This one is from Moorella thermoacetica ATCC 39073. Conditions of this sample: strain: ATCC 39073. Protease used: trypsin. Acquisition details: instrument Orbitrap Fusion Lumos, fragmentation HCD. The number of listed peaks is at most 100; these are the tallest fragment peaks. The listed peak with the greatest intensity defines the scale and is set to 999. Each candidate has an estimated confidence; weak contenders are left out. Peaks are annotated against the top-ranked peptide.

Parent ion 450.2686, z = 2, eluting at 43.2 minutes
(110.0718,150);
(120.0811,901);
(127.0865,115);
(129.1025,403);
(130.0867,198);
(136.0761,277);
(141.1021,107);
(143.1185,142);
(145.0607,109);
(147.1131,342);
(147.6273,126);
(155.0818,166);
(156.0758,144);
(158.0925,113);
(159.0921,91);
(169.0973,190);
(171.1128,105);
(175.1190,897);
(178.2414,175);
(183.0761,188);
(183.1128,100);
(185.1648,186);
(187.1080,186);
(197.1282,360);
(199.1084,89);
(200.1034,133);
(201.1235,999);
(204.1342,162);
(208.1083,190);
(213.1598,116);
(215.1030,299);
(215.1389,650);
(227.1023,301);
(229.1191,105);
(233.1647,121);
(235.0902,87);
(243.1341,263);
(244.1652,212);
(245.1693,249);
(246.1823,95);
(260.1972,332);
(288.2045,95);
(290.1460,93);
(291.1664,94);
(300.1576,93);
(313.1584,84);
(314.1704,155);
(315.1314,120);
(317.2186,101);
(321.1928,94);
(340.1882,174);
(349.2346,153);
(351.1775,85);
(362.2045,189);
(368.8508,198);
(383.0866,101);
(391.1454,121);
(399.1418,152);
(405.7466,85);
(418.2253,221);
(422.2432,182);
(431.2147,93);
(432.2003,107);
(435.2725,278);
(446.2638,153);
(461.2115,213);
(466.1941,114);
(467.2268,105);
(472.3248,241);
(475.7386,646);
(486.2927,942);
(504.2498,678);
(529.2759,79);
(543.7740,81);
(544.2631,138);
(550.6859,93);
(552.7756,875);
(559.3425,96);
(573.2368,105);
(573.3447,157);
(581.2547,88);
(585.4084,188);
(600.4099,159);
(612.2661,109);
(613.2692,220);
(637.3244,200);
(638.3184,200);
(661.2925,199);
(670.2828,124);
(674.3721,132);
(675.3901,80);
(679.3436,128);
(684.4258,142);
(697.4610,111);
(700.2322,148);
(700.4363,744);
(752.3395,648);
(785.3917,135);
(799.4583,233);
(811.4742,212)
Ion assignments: [(158.0925, "y1-NH3"), (175.1190, "y1"), (183.0761, "b2-NH3"), (200.1034, "b2"), (288.2045, "y2"), (315.1314, "b3"), (405.7466, "y7-H2O++"), (472.3248, "y4"), (585.4084, "y5"), (700.4363, "y6"), (811.4742, "y7-NH3")]
Peptide call: AQDIALLR
Confidence: strong
Modifications: none; Formula: C39H70N12O12; Calculated monoisotopic mass: 898.5236 Da; Precursor error: -1.1 ppm; Intensity explained: 14%; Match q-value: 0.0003; Precursor neutral mass: 898.523 Da; Residues whose order the peaks leave open: A1-Q2, A5-L6
Probably mixed in: VDVVPEIK/2 at m/z 449.77, with y1 147.1131, b2 215.1030, y2 260.1972, b3 314.1704, y4 486.2927, y6 684.4258, y7 799.4583